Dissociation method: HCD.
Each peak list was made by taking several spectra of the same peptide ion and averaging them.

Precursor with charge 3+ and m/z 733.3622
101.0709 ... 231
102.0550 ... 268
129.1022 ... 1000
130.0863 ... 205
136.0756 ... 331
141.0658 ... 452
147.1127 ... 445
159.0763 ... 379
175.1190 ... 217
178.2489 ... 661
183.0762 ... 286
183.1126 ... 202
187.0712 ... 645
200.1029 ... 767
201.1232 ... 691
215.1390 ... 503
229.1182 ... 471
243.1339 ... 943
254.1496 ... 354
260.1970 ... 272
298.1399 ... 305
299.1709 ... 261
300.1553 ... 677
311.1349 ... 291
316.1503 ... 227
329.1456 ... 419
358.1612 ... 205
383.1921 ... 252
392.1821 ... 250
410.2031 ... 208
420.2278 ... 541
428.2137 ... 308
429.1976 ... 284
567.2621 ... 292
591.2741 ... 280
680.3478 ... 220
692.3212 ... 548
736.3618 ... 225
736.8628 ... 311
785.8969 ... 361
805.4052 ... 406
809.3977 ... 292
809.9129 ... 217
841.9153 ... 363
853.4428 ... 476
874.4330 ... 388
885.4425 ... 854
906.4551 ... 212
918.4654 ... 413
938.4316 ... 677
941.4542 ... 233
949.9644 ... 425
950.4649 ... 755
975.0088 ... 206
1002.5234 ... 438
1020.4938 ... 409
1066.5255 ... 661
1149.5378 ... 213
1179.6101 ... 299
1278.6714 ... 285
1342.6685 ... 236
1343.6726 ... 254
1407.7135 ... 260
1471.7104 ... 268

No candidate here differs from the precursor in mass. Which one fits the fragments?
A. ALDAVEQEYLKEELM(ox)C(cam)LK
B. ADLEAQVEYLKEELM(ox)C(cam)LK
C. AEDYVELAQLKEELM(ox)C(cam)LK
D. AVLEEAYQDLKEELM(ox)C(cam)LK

ADLEAQVEYLKEELM(ox)C(cam)LK, choice B.

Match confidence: confident, 99%
Identified fragments: immonium Q (101.0709); immonium E (102.0550); y1-H2O (129.1022); y1-NH3 (130.0863); immonium Y (136.0756); y1 (147.1127); a2 (159.0763); b2 (187.0712); y2 (260.1970); internal AQV (299.1709); b3 (300.1553); internal EAQ-H2O (311.1349); internal EAQ (329.1456); internal DLE (358.1612); internal VEY (392.1821); y3 (420.2278); internal EAQV (428.2137); b4 (429.1976); y4 (567.2621); y5 (680.3478); y11++ (736.3618); y11++ 13C (736.8628); y12++ (785.8969); y14-CH4SO++ (853.4428); y7-CH4SO (874.4330); y14++ (885.4425); y7 (938.4316); y15-NH3++ (941.4542); y15++ (949.9644); y15++ 13C (950.4649); y8-CH4SO (1002.5234); y8 (1066.5255); y9 (1179.6101); y10-CH4SO (1278.6714); y10 (1342.6685); y10 13C (1343.6726); y11-CH4SO (1407.7135); y11 (1471.7104)